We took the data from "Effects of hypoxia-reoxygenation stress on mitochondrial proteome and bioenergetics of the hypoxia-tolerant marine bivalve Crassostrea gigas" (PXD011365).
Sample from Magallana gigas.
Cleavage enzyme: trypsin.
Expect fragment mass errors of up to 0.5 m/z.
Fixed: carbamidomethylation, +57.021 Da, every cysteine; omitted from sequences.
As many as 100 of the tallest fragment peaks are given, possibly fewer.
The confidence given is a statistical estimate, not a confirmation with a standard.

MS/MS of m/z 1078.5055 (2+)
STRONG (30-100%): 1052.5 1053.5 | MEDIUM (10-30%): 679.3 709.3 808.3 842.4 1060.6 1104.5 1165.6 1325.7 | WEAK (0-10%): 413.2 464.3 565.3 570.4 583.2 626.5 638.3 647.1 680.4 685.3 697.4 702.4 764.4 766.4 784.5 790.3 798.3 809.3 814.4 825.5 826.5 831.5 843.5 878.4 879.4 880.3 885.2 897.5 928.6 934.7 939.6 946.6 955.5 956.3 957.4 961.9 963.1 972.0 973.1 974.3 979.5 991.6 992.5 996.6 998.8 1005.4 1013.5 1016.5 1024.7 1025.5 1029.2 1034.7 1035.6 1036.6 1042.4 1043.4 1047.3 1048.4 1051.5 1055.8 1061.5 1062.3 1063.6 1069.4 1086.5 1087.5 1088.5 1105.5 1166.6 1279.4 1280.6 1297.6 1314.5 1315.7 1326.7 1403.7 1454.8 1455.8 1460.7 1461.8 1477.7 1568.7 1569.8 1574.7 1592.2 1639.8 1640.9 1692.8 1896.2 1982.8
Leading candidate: VNSSEANECLPIYNTTTSR (0.90)
Molecular formula: C88H142N26O35S
Calculated mass: 2154.9852 Da
Error: +5.2 ppm
Matched intensity: 66%
Backbone bonds with an ion: 13 of 18
Residues whose order the peaks leave open: V1-N2, S4-E5, T16-R19
What each peak is: 1052.5 [y9+], 1053.5 [y9+ isotope], 842.4 [y7+], 1325.7 [y11+], 1165.6 [y10+], 679.3 [y6+], 1104.5 [b10+], 1314.5 [b12+], 1454.8 [y12+], 1326.7 [y11+ isotope], 1087.5 [b10-NH3+], 565.3 [y5+], 1568.7 [y13+], 972.0 [y17++], 843.5 [y7+ isotope], 974.3 [b9-NH3+], 1569.8 [y13+ isotope], 1639.8 [y14+], 1034.7 [y9-H2O+], 1455.8 [y12+ isotope], 680.4 [y6+ isotope], 1166.6 [y10+ isotope], 814.4 [b8-NH3+], 831.5 [b8+], 955.5 [y8+], 1477.7 [b13+], 1035.6 [y9-H2O+ isotope], 928.6 [y16++], 1297.6 [b12-NH3+], 1086.5 [b10-H2O+], 1640.9 [y14+ isotope], 1105.5 [b10+ isotope], 1315.7 [b12+ isotope], 702.4 [b7+], 1574.7 [b14-NH3+], 464.3 [y4+], 685.3 [b7-NH3+], 1088.5 [b10-NH3+ isotope], 1692.8 [b15+]